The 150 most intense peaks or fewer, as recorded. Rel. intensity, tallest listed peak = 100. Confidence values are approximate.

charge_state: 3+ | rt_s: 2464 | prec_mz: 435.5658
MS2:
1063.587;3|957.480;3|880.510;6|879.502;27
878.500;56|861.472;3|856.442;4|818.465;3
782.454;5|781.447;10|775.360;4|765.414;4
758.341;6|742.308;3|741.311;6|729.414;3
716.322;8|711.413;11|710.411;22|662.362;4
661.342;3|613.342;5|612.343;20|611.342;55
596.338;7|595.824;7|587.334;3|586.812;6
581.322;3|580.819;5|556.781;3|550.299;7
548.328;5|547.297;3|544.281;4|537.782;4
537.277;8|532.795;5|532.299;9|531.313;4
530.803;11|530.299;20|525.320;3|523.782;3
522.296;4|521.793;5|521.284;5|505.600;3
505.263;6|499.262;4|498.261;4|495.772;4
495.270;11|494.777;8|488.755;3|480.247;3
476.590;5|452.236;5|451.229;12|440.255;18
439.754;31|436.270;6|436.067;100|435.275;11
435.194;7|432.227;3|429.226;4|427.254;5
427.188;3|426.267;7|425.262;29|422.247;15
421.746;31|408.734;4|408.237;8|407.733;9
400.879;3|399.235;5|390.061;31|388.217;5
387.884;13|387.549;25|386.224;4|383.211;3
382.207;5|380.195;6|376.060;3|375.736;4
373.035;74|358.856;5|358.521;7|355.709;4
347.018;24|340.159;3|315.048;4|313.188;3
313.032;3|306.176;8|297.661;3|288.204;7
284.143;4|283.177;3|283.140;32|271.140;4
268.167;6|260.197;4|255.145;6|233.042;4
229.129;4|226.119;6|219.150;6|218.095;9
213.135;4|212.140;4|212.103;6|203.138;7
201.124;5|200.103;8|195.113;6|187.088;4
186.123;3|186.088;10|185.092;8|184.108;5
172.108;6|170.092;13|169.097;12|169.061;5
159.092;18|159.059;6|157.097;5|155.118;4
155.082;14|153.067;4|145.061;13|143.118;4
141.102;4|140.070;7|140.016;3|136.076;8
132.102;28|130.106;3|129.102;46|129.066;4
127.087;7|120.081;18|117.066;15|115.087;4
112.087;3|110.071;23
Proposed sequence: SGPGQPAVWHRL (prob. 99%)
Modified residues: none; Chemical formula: C59H89N19O15; Organism: Homo sapiens
What each peak is:
110.07	Imm-H
112.09	Imm-R-NH3
117.07	a2
132.10	y1
145.06	b2
159.09	Imm-W
212.10	int(GPG)
213.14	y3++
268.17	int(PAV)
283.14	int(PGQ)
284.14	int(PGQ) M+1
288.20	y2
297.66	y4-NH3++
306.18	y4++
340.16	int(GPGQ)
355.71	y5++
380.20	int(PGQP)
387.55	y10+++
387.88	y10+++ M+1
388.22	y10+++ M+2
425.26	y3
426.27	y3 M+1
439.75	y7++
440.26	y7++ M+1
451.23	int(PGQPA)
452.24	int(PGQPA) M+1
480.25	int(WHR)
495.27	y8-NH3++
495.77	y8-NH3++ M+1
523.78	y9-NH3++
532.30	y9++
550.30	int(PGQPAV)
580.82	y10++
581.32	y10++ M+1
611.34	y4
612.34	y4 M+1
613.34	y4 M+2
710.41	y5
711.41	y5 M+1
781.45	y6
782.45	y6 M+1
861.47	y7-NH3
878.50	y7
879.50	y7 M+1
880.51	y7 M+2
1063.59	y9

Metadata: The study covers Escherichia coli and Homo sapiens. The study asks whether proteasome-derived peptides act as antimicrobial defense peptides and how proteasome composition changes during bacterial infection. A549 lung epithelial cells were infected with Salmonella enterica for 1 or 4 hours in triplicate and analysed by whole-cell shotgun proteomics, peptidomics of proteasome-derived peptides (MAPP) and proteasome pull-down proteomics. A549 cells infected with Salmonella enterica; MAPP proteasome-peptide isolation, proteasome pull-down and whole-cell extract; trypsin digestion for shotgun; label-free LC-MS/MS on Orbitrap Exploris 480. Sample conditions: strain: A549; material: cells. Was there a digestion step? No, the peptides were measured without protease treatment. Instrument: Orbitrap Exploris 480 (fragmentation by HCD).